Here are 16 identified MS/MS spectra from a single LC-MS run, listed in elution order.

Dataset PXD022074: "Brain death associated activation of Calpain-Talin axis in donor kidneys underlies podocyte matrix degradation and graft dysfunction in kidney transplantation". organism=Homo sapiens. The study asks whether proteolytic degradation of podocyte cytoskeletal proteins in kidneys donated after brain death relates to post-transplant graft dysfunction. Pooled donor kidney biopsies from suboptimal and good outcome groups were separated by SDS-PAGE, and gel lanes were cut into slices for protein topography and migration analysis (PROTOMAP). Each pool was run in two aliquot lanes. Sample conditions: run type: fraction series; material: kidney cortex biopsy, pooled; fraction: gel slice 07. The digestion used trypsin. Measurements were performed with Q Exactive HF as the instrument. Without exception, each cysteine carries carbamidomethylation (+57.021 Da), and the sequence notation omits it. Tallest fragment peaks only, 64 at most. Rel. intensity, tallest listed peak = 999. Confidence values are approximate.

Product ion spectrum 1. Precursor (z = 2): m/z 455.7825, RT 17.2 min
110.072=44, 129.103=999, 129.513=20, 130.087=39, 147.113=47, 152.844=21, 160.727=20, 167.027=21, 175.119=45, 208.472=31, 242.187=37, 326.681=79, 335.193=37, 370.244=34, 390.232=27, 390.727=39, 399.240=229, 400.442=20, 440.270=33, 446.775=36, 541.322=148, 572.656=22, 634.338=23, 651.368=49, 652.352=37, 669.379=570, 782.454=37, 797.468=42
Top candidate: IKQTHRK
Posterior probability: 0.99
Chemical formula: C39H71N15O10
Backbone bonds with an ion: 5 of 6
From protein: Lon protease homolog, mitochondrial (LONP1, P36776)
Fragment matches:
129.10  y1-18
669.38  y5
399.24  y6^2
541.32  y4
326.68  y5-17^2
651.37  y5-18
147.11  y1
110.07  imm H
797.47  y6
390.73  y6-17^2
130.09  y1-17
335.19  y5^2
242.19  b2
652.35  y5-17
446.78  parent-18^2
370.24  b3
440.27  y3
390.23  y6-18^2

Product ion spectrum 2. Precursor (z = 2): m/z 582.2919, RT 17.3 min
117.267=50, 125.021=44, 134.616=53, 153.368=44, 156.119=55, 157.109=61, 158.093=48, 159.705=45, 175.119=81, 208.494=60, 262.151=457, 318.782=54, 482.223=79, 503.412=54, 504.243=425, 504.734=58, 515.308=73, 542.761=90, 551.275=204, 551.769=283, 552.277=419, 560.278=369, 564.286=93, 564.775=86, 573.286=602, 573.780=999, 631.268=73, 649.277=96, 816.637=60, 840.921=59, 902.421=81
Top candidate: TTRREEESR
Posterior probability: 0.90
Chemical formula: C44H78N18O19
Backbone bonds with an ion: 3 of 8
From protein: Ensconsin (MAP7, Q14244)
Fragment matches:
573.78  parent-17^2
573.29  parent-18^2
262.15  y2
649.28  y5
902.42  b7
175.12  y1
515.31  b4
631.27  y5-18
157.11  y1-18
158.09  y1-17

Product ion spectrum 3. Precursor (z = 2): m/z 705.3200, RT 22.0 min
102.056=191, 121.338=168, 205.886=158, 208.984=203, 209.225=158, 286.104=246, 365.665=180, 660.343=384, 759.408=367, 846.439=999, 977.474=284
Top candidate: SSEEMSVENKNR
Posterior probability: 0.90
Chemical formula: C54H92N18O24S
Backbone bonds with an ion: 4 of 11
From protein: Serine/threonine-protein phosphatase 4 regulatory subunit 1 (PPP4R1, Q8TF05)
Fragment matches:
846.44  y7
660.34  y5
759.41  y6
977.47  y8
286.10  b3-18
102.06  imm E

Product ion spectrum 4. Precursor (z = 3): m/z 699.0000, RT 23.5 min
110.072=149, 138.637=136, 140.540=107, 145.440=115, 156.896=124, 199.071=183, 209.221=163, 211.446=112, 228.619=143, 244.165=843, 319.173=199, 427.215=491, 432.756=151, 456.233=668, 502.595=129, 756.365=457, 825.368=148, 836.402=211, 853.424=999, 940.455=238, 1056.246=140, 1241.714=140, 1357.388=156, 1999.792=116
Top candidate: ESLSTHTSPSQSPNSVHGSR
Posterior probability: 0.90
Chemical formula: C84H135N29O34
Backbone bonds with an ion: 5 of 19
From protein: Rabenosyn-5 (RBSN, Q9H1K0)
Fragment matches:
853.42  y8
456.23  y4
427.22  y8^2
756.37  b7
940.46  b9
836.40  y8-17
319.17  y3
199.07  b2-18
110.07  imm H
825.37  b8-18
228.62  y4^2

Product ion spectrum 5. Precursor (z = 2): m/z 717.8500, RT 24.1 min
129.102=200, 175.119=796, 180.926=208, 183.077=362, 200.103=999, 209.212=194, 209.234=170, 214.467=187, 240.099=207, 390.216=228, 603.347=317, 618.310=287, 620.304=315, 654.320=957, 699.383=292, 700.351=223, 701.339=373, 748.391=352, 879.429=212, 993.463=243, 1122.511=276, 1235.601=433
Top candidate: AQLENMKTESQR
Posterior probability: 0.90
Chemical formula: C57H99N19O22S
Backbone bonds with an ion: 8 of 11
From protein: Huntingtin-interacting protein 1 (HIP1, O00291)
Fragment matches:
200.10  b2
175.12  y1
1235.60  y10
183.08  b2-17
748.39  y6
620.30  y5
618.31  y10^2
1122.51  y9
993.46  y8
390.22  y3
879.43  y7

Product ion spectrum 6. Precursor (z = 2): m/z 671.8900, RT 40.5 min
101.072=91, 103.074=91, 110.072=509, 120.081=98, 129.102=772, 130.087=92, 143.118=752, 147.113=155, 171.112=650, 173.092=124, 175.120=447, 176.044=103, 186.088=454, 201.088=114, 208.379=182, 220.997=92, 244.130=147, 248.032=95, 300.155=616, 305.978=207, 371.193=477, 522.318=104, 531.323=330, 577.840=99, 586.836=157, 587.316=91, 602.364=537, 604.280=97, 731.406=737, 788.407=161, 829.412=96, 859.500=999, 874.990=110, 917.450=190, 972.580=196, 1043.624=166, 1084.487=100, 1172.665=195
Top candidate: AVEALKEAGSIVR
Posterior probability: 0.99
Chemical formula: C58H103N17O19
Backbone bonds with an ion: 8 of 12
Fragment matches:
859.50  y8
143.12  a2
731.41  y7
171.11  b2
300.16  b3
602.36  y6
371.19  b4
175.12  y1
531.32  y5
972.58  y9
1172.67  y11
1043.62  y10
586.84  y11^2
173.09  internal-EA-28
201.09  internal-EA
522.32  y10^2
577.84  y11-18^2

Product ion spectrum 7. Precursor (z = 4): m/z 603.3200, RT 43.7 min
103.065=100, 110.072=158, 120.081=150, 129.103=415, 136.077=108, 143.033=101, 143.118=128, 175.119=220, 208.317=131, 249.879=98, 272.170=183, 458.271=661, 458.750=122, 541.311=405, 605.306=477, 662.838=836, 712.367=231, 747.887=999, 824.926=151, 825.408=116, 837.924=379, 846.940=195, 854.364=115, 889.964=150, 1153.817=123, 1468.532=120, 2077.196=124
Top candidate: GLDARPEVTRNDVAPTLM[+15.9949]SVPR
Posterior probability: 0.90
Chemical formula: C101H172N32O34S
Backbone bonds with an ion: 8 of 21
From protein: Cadherin-1 (CDH1, P12830)
Fragment matches:
747.89  b14^2
662.84  b12^2
458.27  y4
605.31  y5
541.31  y5-64
837.92  b16-18^2
712.37  b13^2
175.12  y1
846.94  b16^2
272.17  y2
143.12  a2
458.75  y8^2

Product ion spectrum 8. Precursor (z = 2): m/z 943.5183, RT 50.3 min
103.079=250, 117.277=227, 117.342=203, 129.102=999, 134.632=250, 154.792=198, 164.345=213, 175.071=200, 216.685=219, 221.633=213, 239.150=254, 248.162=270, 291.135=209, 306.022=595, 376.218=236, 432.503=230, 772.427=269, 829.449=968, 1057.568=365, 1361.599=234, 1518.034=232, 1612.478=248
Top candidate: KQFGAQANVIGPWIQTK
Posterior probability: 0.90
Chemical formula: C87H136N24O23
Backbone bonds with an ion: 4 of 16
From protein: Alpha-actinin-1 (ACTN1, P12814)
Fragment matches:
129.10  y1-18
829.45  y7
1057.57  b10
248.16  y2
772.43  y6
239.15  b2-18
376.22  y3

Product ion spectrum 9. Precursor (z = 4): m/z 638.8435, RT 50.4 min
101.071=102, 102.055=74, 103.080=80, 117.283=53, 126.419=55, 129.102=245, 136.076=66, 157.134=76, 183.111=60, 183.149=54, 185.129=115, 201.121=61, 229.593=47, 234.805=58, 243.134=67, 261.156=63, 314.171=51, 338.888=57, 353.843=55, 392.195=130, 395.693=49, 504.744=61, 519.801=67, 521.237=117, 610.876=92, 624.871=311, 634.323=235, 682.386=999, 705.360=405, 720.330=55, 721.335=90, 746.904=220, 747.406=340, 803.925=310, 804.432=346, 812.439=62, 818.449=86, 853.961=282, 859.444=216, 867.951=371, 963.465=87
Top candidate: LIRQEERLPIDENQLALEMNK
Posterior probability: 0.99
Chemical formula: C109H186N32O36S
Backbone bonds with an ion: 11 of 20
From protein: Neprilysin (MME, P08473)
Fragment matches:
682.39  b11^2
705.36  y6
867.95  b14^2
804.43  b13^2 iso1
747.41  b12^2 iso1
624.87  b10^2
803.93  b13^2
129.10  y1-18
634.32  y5
746.90  b12^2
859.44  b14-17^2
392.20  y3
521.24  y4
185.13  internal-LA
101.07  imm Q
818.45  y7
157.13  internal-LA-28
102.06  imm E
519.80  b8^2
243.13  internal-LE
261.16  y2
314.17  internal-ALE

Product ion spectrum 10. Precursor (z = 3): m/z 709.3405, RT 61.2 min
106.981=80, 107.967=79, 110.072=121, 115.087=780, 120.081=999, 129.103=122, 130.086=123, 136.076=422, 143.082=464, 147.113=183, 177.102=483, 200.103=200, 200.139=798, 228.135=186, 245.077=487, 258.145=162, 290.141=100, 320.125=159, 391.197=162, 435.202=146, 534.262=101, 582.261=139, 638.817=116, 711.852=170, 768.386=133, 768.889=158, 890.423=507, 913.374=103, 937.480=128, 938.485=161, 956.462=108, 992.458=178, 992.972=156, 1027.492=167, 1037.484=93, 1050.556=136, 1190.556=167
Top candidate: AAGFDEIEQDLTQRFEEK
Posterior probability: 0.90
Chemical formula: C92H140N24O34
Backbone bonds with an ion: 8 of 17
From protein: Antiviral innate immune response receptor RIG-I (RIGI, O95786)
Fragment matches:
120.08  imm F
115.09  a2
890.42  y14^2
245.08  internal-DE
143.08  b2
200.10  b3
147.11  y1
992.46  y16^2
711.85  y11^2
258.15  y2-18
320.13  internal-GFD
768.89  y12^2 iso1
1050.56  y8
768.39  y12^2
937.48  y7
130.09  y1-17
129.10  y1-18
638.82  y10-17^2
534.26  y4-18

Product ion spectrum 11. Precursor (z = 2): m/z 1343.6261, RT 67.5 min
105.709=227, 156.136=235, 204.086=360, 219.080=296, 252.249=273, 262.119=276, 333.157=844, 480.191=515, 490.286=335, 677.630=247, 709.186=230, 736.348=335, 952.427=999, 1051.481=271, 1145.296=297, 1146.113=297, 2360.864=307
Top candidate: NFAM[+15.9949]IGLGCGEGGEIIVTDMDTIEK
Posterior probability: 0.90
Chemical formula: C113H184N28O41S3
Backbone bonds with an ion: 7 of 24
From protein: Ubiquitin-like modifier-activating enzyme 1 (UBA1, P22314)
Fragment matches:
952.43  y8
333.16  b3
480.19  b4
736.35  y6
490.29  y4
219.08  internal-AM[+15.9949]
262.12  b2
1051.48  y9

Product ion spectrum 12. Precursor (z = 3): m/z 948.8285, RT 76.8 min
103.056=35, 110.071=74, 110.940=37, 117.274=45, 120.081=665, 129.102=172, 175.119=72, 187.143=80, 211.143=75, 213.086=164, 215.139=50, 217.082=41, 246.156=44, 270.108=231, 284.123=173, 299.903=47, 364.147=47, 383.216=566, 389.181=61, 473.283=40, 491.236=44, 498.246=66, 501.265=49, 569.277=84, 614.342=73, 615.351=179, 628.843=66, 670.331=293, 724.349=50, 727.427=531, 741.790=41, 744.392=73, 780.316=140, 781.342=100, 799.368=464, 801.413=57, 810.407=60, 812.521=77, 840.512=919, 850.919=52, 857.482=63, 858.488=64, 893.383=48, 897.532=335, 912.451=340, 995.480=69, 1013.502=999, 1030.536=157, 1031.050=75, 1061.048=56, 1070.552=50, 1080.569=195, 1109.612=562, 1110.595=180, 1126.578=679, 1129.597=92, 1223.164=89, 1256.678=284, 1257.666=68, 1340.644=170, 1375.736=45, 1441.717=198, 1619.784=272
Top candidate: RALCLLLGPDFFTDVITIETADHAR
Posterior probability: 0.99
Chemical formula: C127H202N34O38S
Backbone bonds with an ion: 19 of 24
From protein: Major vault protein (MVP, Q14764)
Fragment matches:
1013.50  y9
840.51  b7
1126.58  y10
120.08  imm F
383.22  y3
1109.61  b10
727.43  b6
799.37  y7
912.45  y8
897.53  b8
670.33  y6
1256.68  b11
270.11  internal-GPD
1441.72  y13
213.09  internal-PD
1129.60  b20-18^2
569.28  y5
187.14  internal-IT-28
812.52  a7
110.07  imm H
744.39  b13-17^2
614.34  b5
175.12  y1
995.48  y9-18
628.84  b11^2
498.25  y4
810.41  b14^2
801.41  b14-18^2
215.14  internal-IT
501.27  b4
364.15  internal-FTD
246.16  y2
217.08  internal-TD

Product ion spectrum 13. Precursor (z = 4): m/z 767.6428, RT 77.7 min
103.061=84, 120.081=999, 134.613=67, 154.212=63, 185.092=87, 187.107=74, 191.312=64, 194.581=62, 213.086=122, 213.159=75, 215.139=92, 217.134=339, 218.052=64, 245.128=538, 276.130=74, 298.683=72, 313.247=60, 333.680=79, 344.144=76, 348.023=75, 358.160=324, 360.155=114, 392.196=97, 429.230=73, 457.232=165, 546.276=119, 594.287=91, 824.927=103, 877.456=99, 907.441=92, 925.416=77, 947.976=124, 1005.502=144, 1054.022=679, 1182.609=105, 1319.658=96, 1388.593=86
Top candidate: IEDVLPFFPDFVTIDHFKEAICSSLK
Posterior probability: 0.90
Chemical formula: C144H215N31O41S
Backbone bonds with an ion: 10 of 25
From protein: Vacuolar protein sorting-associated protein 18 homolog (VPS18, Q9P253)
Fragment matches:
120.08  imm F
1054.02  y18^2
245.13  internal-PF
217.13  internal-PF-28
358.16  b3
457.23  b4
1005.50  y17^2
947.98  y16^2
213.09  internal-PD
360.16  internal-FPD
1182.61  y10
824.93  y14^2
392.20  internal-PFF
1319.66  y11
215.14  a2
907.44  y8
594.29  y5
185.09  internal-PD-28
344.14  internal-EDV
213.16  internal-VL
429.23  a4

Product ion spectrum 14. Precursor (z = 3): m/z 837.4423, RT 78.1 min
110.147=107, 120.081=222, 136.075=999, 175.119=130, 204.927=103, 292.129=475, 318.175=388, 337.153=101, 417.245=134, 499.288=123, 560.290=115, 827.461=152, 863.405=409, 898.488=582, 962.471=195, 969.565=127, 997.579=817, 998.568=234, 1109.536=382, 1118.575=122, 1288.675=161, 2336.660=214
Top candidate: TLDREVIAVYQLFVETTDVNGK
Posterior probability: 0.90
Chemical formula: C112H180N28O37
Backbone bonds with an ion: 9 of 21
From protein: Cadherin-13 (CDH13, P55290)
Fragment matches:
136.08  imm Y
997.58  b9
898.49  b8
292.13  internal-YQ
863.41  y8
318.18  y3
1109.54  y10
120.08  imm F
962.47  y9
1288.68  b11
827.46  b7
417.25  y4
969.57  a9
499.29  b9^2

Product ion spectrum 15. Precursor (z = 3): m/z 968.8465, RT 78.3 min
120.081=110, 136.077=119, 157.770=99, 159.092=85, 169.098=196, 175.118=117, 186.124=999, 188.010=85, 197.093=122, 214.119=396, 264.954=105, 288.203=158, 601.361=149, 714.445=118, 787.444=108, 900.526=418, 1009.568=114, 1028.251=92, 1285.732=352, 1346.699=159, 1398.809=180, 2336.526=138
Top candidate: NVEGQDMLYQSLKLTNGIWILAELR
Posterior probability: 0.90
Chemical formula: C130H210N34O39S
Backbone bonds with an ion: 9 of 24
From protein: AP-2 complex subunit beta (AP2B1, P63010)
Fragment matches:
186.12  a2
900.53  y7
214.12  b2
1285.73  y11
1398.81  y12
288.20  y2
601.36  y5
197.09  b2-17
136.08  imm Y
714.45  y6
175.12  y1
1009.57  y17^2
159.09  imm W

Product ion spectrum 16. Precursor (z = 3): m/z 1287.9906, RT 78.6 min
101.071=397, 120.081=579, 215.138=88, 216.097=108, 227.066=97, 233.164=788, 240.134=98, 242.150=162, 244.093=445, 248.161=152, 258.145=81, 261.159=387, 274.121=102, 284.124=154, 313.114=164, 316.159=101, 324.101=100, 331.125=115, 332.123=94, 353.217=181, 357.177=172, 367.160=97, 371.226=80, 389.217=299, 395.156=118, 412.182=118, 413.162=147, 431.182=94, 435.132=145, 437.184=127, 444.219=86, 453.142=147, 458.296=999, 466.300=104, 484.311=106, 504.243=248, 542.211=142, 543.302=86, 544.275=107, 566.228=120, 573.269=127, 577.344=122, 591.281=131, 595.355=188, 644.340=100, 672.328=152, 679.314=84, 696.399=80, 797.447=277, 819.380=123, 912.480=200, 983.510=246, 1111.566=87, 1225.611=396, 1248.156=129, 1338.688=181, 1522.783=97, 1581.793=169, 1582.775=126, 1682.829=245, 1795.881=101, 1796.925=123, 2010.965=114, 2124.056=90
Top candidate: FLQDSVEYCIIGVTILSQLTNEINQADTTHPLTK
Posterior probability: 0.99
Chemical formula: C170H273N43O57S
Backbone bonds with an ion: 18 of 33
From protein: Exportin-7 (XPO7, Q9UIA9)
Fragment matches:
458.30  y4
233.16  a2
120.08  imm F
244.09  internal-QD
101.07  imm Q
1225.61  y11
261.16  b2
389.22  b3
797.45  y7
504.24  b4
983.51  y9
1682.83  y15
912.48  y8
595.36  y5
1338.69  y12
357.18  internal-LQD
1581.79  y14
313.11  internal-QDS-18
242.15  internal-LQ
248.16  y2
672.33  b6-18
453.14  internal-EYC
435.13  internal-EYC-18
591.28  b5
573.27  b5-18
437.18  internal-YCI
819.38  b7
577.34  y5-18
566.23  internal-EYCI
331.13  internal-QDS
216.10  internal-SQ
274.12  internal-CI
324.10  internal-YC
240.13  internal-GVT-18
2124.06  y19
215.14  internal-TI
1111.57  y10
258.15  internal-GVT
696.40  y6
371.23  internal-IGVT